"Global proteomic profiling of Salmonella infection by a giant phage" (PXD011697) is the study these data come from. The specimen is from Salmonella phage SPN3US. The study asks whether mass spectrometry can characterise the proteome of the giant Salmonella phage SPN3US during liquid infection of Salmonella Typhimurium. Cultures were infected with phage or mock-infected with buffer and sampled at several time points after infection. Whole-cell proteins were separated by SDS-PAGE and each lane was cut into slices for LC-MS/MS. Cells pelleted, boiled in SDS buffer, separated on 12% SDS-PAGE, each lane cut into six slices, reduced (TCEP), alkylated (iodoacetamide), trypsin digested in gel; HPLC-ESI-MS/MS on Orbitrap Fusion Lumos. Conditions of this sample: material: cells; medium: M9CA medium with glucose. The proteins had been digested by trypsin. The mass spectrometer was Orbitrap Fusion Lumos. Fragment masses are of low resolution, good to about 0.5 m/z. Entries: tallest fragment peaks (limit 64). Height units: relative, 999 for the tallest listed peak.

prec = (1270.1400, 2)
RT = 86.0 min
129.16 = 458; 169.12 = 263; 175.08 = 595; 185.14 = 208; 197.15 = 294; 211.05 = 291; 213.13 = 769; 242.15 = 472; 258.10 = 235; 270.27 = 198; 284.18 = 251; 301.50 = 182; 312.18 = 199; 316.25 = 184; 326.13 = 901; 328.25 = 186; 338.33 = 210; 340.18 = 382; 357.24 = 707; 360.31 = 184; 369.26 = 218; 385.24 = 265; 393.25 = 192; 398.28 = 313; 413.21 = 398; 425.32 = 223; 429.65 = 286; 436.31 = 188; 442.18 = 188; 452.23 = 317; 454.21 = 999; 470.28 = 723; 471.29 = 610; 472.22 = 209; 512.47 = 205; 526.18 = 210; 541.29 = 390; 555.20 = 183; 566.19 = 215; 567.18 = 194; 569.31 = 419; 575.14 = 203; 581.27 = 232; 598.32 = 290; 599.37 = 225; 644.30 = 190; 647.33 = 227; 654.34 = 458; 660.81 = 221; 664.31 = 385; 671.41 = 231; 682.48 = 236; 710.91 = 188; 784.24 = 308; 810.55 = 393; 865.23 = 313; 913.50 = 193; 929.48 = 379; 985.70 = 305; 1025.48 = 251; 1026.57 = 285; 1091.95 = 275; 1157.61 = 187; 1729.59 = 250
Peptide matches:
- IVGSPDLKPETSESWELGLYYR [0.99]
Chemical formula: C116H175N27O37
Monoisotopic mass: 2538.2642 Da
Error: +0.5 ppm
Matched intensity: 41%
Bond coverage: 12 of 21
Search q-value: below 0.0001
Precursor neutral mass: 2538.265 Da
Annotation: 175.08 (y1), 185.14 (a2), 213.13 (b2), 242.15 (a3), 270.27 (b3), 338.33 (y2), 357.24 (b4), 436.31 (b5-H2O), 454.21 (b5), 541.29 (a6), 569.31 (b6), 654.34 (a7 or y5-NH3), 664.31 (b7-H2O), 671.41 (y5), 682.48 (b7), 784.24 (y6), 810.55 (b8), 865.23 (y14^2), 913.50 (y7), 929.48 (y15^2), 1091.95 (y18^2)